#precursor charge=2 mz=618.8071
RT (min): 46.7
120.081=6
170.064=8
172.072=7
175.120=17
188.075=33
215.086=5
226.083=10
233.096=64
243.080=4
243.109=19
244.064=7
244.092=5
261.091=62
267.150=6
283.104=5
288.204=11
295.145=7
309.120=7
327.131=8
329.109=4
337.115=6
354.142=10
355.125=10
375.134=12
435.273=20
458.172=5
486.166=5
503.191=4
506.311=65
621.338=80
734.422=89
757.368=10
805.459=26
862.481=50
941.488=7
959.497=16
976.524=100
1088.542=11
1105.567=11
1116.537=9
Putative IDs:
- MENGALDAFLR | 99%
Mods: none | Formula: C53H85N15O17S | Calculated mass: 1235.5969 Da | Matched intensity: 82% | Bonds covered: 10 of 10 | Order taken from the database: none
Annotated peaks: 120.081 imm(F), 172.072 internal NG, 175.120 y(1), 226.083 internal EN-H2O, 233.096 a(2), 243.080 b(2)-H2O, 243.109 internal NGA, 244.092 internal EN, 261.091 b(2), 288.204 y(2), 375.134 b(3), 435.273 y(3), 486.166 b(5)-NH3, 503.191 b(5), 506.311 y(4), 621.338 y(5), 734.422 y(6), 805.459 y(7), 862.481 y(8), 959.497 y(9)-NH3, 976.524 y(9), 1088.542 y(10)-NH3, 1105.567 y(10)

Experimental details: Sample source (organism): Homo sapiens. Precursors were fragmented using HCD.